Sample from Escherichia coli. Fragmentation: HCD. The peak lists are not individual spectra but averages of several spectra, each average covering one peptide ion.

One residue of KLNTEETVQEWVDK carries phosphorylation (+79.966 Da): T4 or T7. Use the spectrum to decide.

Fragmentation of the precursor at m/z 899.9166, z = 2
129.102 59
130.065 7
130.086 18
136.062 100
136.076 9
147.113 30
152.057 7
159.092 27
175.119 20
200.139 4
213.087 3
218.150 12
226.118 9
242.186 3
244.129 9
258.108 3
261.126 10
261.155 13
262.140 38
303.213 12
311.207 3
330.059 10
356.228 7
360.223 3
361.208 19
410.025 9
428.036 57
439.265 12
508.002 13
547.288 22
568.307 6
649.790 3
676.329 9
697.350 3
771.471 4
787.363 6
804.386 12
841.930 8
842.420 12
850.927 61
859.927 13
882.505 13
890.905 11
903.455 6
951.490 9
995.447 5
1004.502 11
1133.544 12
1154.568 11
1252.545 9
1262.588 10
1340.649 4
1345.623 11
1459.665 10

The modification is placed on T4, which gives KLNT(+79.97)EETVQEWVDK. Looking at y8 at 1004.502, y9 at 1133.544 and y10 at 1262.588, the match is with T4, not with T7.

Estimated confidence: very high
Interpreted peaks: y1-18 = 129.102 | y1-17 = 130.086 | y1 = 147.113 | Imm-W = 159.092 | b2 = 242.186 | y2-18 = 244.129 | internal-QE = 258.108 | y2 = 262.140 | b3 = 356.228 | y3 = 361.208 | b4-98 = 439.265 | y4 = 547.288 | b5-98 = 568.307 | y5 = 676.329 | b6-98 = 697.350 | y6-17 = 787.363 | y6 = 804.386 | parent-98(2+) = 850.927 | parent-18(2+) = 890.905 | y7 = 903.455 | b8 = 995.447 | y8 = 1004.502 | y9 = 1133.544 | b10-98 = 1154.568 | b10 = 1252.545 | y10 = 1262.588 | b11-98 = 1340.649 | y11-98 = 1345.623 | y12-98 = 1459.665